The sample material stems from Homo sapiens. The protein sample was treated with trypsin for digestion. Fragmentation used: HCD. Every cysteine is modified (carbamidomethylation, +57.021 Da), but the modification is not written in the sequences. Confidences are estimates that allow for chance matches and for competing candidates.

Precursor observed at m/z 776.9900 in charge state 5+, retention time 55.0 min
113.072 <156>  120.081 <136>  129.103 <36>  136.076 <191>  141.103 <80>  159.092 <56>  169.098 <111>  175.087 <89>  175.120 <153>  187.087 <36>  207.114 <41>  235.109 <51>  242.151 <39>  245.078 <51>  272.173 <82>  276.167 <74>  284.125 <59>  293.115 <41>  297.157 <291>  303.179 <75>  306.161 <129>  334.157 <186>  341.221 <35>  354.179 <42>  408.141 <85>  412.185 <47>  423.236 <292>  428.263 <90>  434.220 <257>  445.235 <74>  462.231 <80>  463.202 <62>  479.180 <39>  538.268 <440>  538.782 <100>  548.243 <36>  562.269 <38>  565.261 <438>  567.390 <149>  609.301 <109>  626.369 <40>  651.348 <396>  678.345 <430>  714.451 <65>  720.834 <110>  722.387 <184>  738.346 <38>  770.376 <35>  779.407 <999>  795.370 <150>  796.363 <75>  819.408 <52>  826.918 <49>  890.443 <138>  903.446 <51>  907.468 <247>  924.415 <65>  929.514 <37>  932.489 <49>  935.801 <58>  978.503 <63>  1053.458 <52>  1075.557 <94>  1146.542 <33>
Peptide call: (+42.01)-ATDVDREDKLWLKPYVDLQAYEDPAQGALDFTR 0.90
Modified residues: acetylation on the N-terminus | Chemical formula: C174H262N44O57 | Theoretical neutral mass: 3879.8955 Da | Error: +4.7 ppm | Bonds covered: 10 of 32 | Protein: Ephrin type-A receptor 1 (EPHA1, P21709) | Residues whose order the peaks leave open: A1-D23
Matched peaks:
y1+: 175.120
y2+: 276.167
y3+: 423.236
y4+: 538.268
y5+: 651.348
y6+: 722.387
y7+: 779.407
y8+: 907.468
y9+: 978.503
y10+: 1075.557
y8-NH3+: 890.443
y8-H2O++: 445.235
int(PA-CO): 141.103
int(PA): 169.098
int(AY-CO): 207.114
int(AY): 235.109
int(LQ): 242.151
int(ED): 245.078
int(DPA): 284.125
int(YE): 293.115
int(PAQ): 297.157
int(PAQG): 354.179
int(YED): 408.141
int(DPAQ): 412.185
int(AYED): 479.180
Imm-F: 120.081
Imm-Y: 136.076
Imm-W: 159.092